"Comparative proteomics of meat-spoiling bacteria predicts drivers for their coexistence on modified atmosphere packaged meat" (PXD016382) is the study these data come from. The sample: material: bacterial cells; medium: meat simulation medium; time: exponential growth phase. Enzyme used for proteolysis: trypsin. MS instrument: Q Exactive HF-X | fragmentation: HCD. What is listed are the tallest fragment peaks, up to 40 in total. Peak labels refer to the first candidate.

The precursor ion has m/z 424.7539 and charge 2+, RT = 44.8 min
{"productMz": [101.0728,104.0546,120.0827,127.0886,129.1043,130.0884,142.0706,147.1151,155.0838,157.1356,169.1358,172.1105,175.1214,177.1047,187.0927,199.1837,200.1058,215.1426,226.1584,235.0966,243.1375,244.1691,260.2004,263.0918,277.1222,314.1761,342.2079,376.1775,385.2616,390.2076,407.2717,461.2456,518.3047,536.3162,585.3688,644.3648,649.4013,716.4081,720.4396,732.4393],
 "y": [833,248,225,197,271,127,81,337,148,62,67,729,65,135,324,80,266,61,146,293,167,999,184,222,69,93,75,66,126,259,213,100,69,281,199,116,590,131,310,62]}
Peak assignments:
147.1151 → y1 +K
260.2004 → y2 +I
407.2717 → y3 +F
536.3162 → y4 +E
649.4013 → y5 +I
720.4396 → y6 +A
200.1058 → b2 +(+57.02)-AA
129.1043 → y1-H2O
130.0884 → y1-NH3
518.3047 → y4-H2O
101.0728 → a1
172.1105 → a2
215.1426 → IE-CO internal
243.1375 → IE internal
277.1222 → EF internal
314.1761 → AIE internal
390.2076 → IEF internal
461.2456 → AIEF internal
120.0827 → immonium F
Suggested sequence: (+57.02)-AAIEFIK (85%)
Modified residues: carbamidomethylation on the N-terminus | Mass error: +15.2 ppm | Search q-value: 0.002 | Protein: Glucose-6-phosphate isomerase (pgi, A0A1D2LA04) | Precursor neutral mass: 847.493 Da | Stretches of unproven order: none